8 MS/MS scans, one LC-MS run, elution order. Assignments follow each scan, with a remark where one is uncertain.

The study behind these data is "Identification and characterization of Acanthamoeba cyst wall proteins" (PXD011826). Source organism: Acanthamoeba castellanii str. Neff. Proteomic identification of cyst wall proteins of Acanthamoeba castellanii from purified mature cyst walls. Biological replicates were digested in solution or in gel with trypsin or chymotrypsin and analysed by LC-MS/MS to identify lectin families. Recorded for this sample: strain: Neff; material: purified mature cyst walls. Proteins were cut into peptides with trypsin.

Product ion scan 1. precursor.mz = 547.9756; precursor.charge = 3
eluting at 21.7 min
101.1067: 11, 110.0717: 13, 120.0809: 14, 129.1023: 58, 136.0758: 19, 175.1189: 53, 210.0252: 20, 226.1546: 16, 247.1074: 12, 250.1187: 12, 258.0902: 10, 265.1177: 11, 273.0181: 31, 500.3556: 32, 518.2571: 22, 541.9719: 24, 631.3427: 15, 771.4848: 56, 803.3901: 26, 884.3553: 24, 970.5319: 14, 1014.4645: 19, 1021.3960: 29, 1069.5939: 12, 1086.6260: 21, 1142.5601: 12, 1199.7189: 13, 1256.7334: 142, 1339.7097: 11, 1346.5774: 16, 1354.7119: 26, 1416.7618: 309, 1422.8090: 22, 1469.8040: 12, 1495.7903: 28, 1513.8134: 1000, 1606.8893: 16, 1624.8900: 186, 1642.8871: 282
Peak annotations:
175.12 → y1 +R
500.36 → y4 +IVL
771.48 → y6 +RD
1086.63 → y9 +VTD
1199.72 → y10 +I
1256.73 → y11 +G
1416.76 → y12 +C(+57.02)
1513.81 → y13 +P
226.15 → b2 +KP
1142.56 → b10
1354.71 → b12 +IV
970.53 → y8-NH3
1069.59 → y9-NH3
101.11 → a1
541.97 → precursor-H2O+++
258.09 → PC(+57.02) internal
Peptide: KPC(+57.02)GIVTDRDIVLR
Probability: 0.99
Bond coverage: 9 of 13
Source protein: CBS domain containing protein (ACA1_246090, L8GMN2)
Specificity: one end was not made by the enzyme

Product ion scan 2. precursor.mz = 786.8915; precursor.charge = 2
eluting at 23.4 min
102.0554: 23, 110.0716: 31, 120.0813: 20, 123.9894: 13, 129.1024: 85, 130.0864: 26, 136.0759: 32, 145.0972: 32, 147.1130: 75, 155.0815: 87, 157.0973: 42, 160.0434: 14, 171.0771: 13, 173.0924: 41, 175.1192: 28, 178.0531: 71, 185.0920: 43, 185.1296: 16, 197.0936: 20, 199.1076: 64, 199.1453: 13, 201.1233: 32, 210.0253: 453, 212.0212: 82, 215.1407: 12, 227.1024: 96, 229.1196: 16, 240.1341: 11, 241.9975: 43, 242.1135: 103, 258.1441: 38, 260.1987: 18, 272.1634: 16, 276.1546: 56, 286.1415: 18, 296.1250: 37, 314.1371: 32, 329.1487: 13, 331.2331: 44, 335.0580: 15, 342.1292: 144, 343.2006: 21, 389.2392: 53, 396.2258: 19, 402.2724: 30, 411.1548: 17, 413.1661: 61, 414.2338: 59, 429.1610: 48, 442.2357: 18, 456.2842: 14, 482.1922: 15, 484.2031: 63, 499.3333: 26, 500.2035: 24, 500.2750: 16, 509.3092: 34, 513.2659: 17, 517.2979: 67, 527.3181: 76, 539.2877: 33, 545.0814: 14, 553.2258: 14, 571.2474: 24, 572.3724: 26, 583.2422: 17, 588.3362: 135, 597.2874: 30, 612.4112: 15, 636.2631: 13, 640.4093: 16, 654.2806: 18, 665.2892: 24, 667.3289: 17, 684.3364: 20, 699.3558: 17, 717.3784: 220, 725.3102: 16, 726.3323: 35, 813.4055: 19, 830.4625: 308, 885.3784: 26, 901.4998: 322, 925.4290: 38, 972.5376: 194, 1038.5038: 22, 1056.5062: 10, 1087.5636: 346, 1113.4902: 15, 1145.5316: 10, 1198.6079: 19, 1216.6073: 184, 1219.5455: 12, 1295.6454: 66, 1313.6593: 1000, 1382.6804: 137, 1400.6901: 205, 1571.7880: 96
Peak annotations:
147.11 → y1 +K
276.15 → y2 +E
389.24 → y3 +I
517.30 → y4 +Q
588.34 → y5 +A
717.38 → y6 +E
830.46 → y7 +L
901.50 → y8 +A
972.54 → y9 +A
1087.56 → y10 +D
1216.61 → y11 +E
1313.66 → y12 +P
1400.69 → y13 +S
173.09 → b2 +AT
129.10 → y1-H2O
130.09 → y1-NH3
258.14 → y2-H2O
500.28 → y4-NH3
1295.65 → y12-H2O
1382.68 → y13-H2O
155.08 → b2-H2O
242.11 → b3-H2O
583.24 → b6-H2O
725.31 → b8-H2O
145.10 → a2
157.10 → SP-CO internal
185.09 → SP internal
185.13 → AL internal
199.11 → PE-CO internal
227.10 → PE internal
286.14 → TSP internal
296.13 → SPE-H2O internal
314.14 → SPE internal
329.15 → EAQ internal
342.13 → PED internal
413.17 → PEDA internal
429.16 → SPED internal
484.20 → PEDAA internal
597.29 → PEDAAL internal
102.06 → imm(E)
Peptide: ATSPEDAALEAQIEK
Probability: 0.99
Bond coverage: 13 of 14
Source protein: malate dehydrogenase (ACA1_152960, L8HFT9)
Specificity: one end was not made by the enzyme

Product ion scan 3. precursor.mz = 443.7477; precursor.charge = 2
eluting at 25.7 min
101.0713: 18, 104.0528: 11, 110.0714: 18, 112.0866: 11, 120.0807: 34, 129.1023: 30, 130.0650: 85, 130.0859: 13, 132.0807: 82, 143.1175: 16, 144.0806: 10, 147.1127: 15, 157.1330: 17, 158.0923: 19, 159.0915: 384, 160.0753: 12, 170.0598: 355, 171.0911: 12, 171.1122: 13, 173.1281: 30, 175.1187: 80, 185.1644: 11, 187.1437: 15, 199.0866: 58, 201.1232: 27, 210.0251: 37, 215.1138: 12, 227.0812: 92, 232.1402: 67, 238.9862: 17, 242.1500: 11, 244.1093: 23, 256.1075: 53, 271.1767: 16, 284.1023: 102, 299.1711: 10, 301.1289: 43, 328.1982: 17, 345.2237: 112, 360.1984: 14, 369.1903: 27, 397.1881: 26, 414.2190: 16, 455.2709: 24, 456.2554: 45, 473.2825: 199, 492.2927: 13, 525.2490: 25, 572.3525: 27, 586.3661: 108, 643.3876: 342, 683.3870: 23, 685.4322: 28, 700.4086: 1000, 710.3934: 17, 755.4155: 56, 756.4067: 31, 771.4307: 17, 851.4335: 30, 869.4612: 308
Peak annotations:
175.12 → y1 +R
232.14 → y2 +G
345.22 → y3 +L
473.28 → y4 +Q
586.37 → y5 +L
643.39 → y6 +G
700.41 → y7 +G
244.11 → b2 +WG
301.13 → b3 +G
158.09 → y1-NH3
215.11 → y2-NH3
328.20 → y3-NH3
455.27 → y4-H2O
456.26 → y4-NH3
683.39 → y7-NH3
525.25 → b5-NH3
143.12 → GL-CO internal
171.11 → GL internal
242.15 → LQ internal
299.17 → GLQ internal
101.07 → imm(Q)
112.09 → imm(R-NH3)
159.09 → imm(W)
Peptide: WGGLQLGR
Probability: 0.99
Bond coverage: 7 of 7
Source protein: 60S ribosomal protein L7a (ACA1_271300, L8GNH8)
Specificity: one end was not made by the enzyme

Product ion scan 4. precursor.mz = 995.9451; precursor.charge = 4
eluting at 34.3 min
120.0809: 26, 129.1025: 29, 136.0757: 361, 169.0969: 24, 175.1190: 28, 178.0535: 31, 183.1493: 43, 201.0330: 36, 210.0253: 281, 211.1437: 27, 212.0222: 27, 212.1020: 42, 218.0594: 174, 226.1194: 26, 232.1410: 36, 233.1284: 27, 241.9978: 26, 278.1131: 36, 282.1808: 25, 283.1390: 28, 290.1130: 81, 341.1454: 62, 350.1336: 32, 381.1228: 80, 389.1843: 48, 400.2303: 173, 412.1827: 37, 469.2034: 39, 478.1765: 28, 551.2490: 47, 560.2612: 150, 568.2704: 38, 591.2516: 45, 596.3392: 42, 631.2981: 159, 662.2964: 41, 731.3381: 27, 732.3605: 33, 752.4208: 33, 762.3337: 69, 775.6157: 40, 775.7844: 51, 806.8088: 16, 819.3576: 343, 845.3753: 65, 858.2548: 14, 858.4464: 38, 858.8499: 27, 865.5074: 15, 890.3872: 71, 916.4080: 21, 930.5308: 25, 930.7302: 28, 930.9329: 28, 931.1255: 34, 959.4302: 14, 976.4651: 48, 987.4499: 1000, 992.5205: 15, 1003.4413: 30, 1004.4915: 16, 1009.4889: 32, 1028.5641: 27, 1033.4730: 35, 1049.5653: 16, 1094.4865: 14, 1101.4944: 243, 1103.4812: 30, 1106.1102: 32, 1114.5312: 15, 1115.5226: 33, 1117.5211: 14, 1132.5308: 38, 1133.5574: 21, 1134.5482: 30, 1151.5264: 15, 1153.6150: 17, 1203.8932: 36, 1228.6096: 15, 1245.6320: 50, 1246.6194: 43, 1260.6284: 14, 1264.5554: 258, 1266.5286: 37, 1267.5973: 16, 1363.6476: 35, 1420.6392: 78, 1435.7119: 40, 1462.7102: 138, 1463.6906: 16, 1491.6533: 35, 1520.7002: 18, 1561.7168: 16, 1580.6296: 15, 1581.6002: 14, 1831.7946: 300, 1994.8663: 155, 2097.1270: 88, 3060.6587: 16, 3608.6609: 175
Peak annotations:
175.12 → y1 +R
232.14 → y2 +G
400.23 → y4 +PA
560.26 → y5 +C(+57.02)
631.30 → y6 +A
762.33 → y7 +M
819.36 → y8 +G
890.39 → y9 +A
987.45 → y10 +P
1101.49 → y11 +N
551.25 → y11++
1264.56 → y12 +Y
1420.64 → y14 +GV
218.06 → b2 +GC(+57.02)
381.12 → b3 +Y
478.18 → b4 +P
591.25 → b5 +I
662.30 → b6 +A
976.47 → b9 +TNV
1033.47 → b10 +G
1132.53 → b11 +V
1245.63 → b12 +L
959.43 → b9-NH3
1114.53 → b11-H2O
1115.52 → b11-NH3
1228.61 → b12-NH3
1462.71 → b14-NH3
169.10 → PA internal
183.15 → PI-CO internal
211.14 → PI internal
212.10 → NP internal
226.12 → PAG internal
278.11 → YN internal
282.18 → PIA internal
283.14 → NPA internal
350.13 → YAD internal
596.34 → PIATNV internal
136.08 → imm(Y)
Peptide: GC(+57.02)YPIATNVGVLYADASGC(+57.02)YP(+15.99)NEAGVYNPAGMAC(+57.02)PAGR isolated at M+1
Probability: 0.99
Bond coverage: 21 of 37

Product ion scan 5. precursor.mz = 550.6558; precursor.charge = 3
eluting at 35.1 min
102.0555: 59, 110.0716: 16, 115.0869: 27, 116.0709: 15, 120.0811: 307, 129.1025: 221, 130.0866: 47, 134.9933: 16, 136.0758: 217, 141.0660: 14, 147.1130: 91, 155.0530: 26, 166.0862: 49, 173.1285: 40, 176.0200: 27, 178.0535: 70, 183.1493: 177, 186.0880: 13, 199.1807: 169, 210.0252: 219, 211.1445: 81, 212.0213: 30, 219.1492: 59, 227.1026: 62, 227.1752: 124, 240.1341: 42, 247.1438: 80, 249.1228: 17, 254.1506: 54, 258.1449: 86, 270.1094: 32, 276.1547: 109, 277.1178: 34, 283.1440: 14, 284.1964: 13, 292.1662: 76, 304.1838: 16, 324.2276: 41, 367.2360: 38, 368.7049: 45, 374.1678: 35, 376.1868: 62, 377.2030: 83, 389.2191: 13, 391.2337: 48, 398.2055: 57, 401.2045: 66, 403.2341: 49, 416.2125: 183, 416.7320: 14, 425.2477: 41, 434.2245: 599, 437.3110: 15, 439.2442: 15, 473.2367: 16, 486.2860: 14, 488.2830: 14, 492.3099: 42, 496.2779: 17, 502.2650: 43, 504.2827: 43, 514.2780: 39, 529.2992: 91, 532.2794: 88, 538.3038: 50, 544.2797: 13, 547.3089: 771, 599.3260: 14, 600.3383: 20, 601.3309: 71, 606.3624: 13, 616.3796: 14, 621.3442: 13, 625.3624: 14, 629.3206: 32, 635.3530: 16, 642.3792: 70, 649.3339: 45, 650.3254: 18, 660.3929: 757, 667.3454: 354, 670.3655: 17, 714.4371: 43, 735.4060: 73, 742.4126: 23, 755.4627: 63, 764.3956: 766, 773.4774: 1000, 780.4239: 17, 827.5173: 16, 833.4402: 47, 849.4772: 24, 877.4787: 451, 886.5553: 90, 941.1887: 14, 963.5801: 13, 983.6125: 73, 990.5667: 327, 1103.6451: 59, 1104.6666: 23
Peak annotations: no assignments
Peptide: none found

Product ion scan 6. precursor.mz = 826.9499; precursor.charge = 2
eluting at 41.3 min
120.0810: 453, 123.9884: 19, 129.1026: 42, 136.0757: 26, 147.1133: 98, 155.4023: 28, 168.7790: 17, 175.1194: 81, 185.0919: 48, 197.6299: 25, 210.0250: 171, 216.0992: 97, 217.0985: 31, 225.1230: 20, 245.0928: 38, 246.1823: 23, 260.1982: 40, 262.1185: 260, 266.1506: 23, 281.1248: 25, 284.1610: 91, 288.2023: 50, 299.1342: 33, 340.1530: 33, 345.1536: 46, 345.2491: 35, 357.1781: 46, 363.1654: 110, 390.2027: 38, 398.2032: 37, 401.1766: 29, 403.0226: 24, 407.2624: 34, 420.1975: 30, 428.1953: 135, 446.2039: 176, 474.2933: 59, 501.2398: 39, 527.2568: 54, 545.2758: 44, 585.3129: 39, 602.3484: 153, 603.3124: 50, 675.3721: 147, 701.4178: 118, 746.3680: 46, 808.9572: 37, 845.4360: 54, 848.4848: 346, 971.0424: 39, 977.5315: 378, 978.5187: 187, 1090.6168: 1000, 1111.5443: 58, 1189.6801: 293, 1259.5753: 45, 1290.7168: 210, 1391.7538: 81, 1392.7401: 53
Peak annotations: no assignments
Peptide: unassigned

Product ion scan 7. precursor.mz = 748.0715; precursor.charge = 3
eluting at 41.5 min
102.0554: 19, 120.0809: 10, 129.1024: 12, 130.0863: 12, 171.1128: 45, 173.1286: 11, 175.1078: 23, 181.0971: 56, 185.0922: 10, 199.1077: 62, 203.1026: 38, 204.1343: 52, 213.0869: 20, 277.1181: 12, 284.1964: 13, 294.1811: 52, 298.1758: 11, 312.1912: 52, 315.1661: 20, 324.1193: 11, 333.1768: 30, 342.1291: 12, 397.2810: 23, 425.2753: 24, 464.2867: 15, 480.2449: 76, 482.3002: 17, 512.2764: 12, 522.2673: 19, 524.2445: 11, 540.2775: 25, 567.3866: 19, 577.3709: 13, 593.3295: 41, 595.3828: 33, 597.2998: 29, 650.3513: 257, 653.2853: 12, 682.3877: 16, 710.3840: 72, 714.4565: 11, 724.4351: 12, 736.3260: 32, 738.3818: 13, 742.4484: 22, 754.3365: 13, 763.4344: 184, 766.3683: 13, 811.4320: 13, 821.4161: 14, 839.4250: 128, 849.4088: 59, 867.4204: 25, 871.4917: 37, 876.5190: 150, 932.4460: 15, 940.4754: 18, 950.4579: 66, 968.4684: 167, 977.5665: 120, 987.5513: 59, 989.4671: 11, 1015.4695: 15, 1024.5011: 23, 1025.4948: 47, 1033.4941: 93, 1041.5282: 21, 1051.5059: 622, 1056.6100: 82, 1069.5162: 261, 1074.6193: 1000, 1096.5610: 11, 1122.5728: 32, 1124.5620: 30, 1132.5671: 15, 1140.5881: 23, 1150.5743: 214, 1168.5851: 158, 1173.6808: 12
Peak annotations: no assignments
Peptide: no peptide assigned

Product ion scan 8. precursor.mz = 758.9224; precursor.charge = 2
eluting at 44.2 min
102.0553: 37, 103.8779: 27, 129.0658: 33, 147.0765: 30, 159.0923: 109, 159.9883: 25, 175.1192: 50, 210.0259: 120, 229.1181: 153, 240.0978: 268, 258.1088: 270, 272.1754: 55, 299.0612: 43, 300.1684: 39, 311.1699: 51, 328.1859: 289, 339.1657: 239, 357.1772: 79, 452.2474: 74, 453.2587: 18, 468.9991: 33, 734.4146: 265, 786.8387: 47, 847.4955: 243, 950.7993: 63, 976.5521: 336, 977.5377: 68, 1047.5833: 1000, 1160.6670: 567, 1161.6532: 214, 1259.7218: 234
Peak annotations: no assignments
Peptide: not identified